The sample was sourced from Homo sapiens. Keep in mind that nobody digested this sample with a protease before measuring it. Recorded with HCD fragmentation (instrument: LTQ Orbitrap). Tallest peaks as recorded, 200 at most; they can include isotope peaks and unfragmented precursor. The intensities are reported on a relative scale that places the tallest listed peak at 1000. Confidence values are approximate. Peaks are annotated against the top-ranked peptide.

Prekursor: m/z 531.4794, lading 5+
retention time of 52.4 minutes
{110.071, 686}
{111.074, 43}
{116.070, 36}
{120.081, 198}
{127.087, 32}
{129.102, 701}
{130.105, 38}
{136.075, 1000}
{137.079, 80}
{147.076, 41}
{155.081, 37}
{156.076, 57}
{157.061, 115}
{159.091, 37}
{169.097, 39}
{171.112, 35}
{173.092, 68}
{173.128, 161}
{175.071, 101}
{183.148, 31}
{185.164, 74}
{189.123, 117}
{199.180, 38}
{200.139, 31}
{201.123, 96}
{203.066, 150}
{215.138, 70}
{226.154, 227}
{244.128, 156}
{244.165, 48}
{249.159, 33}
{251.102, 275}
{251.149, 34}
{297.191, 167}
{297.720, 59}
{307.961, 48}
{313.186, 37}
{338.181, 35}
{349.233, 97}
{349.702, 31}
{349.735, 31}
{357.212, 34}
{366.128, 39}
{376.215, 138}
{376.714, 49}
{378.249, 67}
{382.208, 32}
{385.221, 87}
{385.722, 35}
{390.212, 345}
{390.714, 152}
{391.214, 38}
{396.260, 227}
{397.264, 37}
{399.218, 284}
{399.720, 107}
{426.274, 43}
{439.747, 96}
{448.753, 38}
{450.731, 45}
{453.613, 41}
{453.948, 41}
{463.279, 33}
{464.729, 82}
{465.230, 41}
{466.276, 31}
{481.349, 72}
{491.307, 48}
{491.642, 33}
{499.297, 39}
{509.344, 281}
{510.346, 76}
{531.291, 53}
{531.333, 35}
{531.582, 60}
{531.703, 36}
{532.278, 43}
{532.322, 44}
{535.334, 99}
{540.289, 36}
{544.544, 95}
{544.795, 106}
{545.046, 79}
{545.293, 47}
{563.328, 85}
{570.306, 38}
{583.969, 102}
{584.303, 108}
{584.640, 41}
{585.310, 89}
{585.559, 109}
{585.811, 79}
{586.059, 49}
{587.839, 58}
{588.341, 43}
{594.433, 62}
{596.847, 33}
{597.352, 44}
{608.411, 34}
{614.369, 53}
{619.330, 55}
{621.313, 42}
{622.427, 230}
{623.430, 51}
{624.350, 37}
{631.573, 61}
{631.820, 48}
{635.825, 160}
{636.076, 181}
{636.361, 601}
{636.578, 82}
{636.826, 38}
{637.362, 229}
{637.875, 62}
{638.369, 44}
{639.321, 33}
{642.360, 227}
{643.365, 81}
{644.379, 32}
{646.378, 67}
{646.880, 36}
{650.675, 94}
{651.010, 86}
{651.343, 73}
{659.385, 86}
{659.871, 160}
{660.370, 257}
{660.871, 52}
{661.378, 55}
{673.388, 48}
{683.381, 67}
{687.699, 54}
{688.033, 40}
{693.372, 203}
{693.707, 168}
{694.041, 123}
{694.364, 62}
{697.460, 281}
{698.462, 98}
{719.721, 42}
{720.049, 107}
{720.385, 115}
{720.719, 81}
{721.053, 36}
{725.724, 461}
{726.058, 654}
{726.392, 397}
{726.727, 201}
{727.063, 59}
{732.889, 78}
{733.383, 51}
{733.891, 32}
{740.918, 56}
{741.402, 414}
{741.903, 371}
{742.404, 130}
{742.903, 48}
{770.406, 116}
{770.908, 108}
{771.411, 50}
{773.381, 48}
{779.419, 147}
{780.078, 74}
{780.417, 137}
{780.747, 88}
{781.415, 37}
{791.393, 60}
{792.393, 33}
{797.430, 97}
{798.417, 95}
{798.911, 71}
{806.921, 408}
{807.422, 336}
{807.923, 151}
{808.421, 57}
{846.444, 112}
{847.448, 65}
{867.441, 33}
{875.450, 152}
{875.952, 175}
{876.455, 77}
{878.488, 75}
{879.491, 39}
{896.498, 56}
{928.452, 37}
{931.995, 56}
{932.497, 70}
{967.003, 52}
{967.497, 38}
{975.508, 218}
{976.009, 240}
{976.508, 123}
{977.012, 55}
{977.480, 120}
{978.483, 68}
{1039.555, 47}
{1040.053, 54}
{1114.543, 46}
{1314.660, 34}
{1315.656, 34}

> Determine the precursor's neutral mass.
2652.361 Da. Working: subtract the proton mass 1.00728 from the m/z, then multiply by 5.

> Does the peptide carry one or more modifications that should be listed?
No reportable modification.

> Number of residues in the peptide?
Residue count: 22.

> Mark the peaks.
136.075 is imm(Y), 110.071 is imm(H), 726.058 is y18+++ isotope, 636.361 is y5, 725.724 is y18+++, 741.402 is y12++, 806.921 is y13++, 726.392 is y18+++ 2nd isotope, 741.903 is y12++ isotope, 807.422 is y13++ isotope, 660.370 is y11++ isotope, 976.009 is y16++ isotope, 637.362 is y5 isotope, 226.154 is int. PK, 975.508 is y16++, 693.372 is y17+++, 726.727 is y18+++ 3rd isotope, 875.952 is y14++ isotope, 693.707 is y17+++ isotope, 173.128 is a2, 659.871 is y11++, 244.128 is y2, 875.450 is y14++, 807.923 is y13++ 2nd isotope, 203.066 is int. SD, 780.417 is y19+++ isotope, 742.404 is y12++ 2nd isotope, 694.041 is y17+++ 2nd isotope, 976.508 is y16++ 2nd isotope, 584.303 is y14+++ isotope, 583.969 is y14+++, 175.071 is int. SD-CO, 201.123 is b2, 650.675 is y16+++, 780.747 is y19+++ 2nd isotope, 651.010 is y16+++ isotope, 563.328 is int. PKSLH, 137.079 is imm(Y) isotope, 732.889 is y12-NH3++, 876.455 is y14++ 2nd isotope, 780.078 is y19+++, 651.343 is y16+++ 2nd isotope, 932.497 is y15++ isotope, 791.393 is b7, 808.421 is y13++ 3rd isotope, 931.995 is y15++, 619.330 is y5-NH3, 661.378 is y11++ 3rd isotope, 977.012 is y16++ 3rd isotope, 1040.053 is y17++ isotope, 967.003 is y16-NH3++, 660.871 is y11++ 2nd isotope, 742.903 is y12++ 3rd isotope, 773.381 is b7-H2O, 1039.555 is y17++, 638.369 is y5 2nd isotope, 111.074 is imm(H) isotope, 147.076 is y1, 584.640 is y14+++ 2nd isotope, 366.128 is int. SDY, 499.297 is y4, 967.497 is y16-NH3++ isotope, 624.350 is y10++, 313.186 is int. PKS, 338.181 is int. SLH, 251.149 is int. LH, 792.393 is b7 isotope, 466.276 is int. KSLH

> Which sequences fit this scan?
1. LSDYPKSLHMYANRLLDHRVPQ [confident]

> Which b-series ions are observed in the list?
b2 and b7.

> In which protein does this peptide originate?
Apolipoprotein B-100 (APOB, P04114), residues 1197 to 1218.

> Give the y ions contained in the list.
y1, y2, y4, y5, y10, y11, y12, y13, y14, y15, y16, y17, y18 and y19.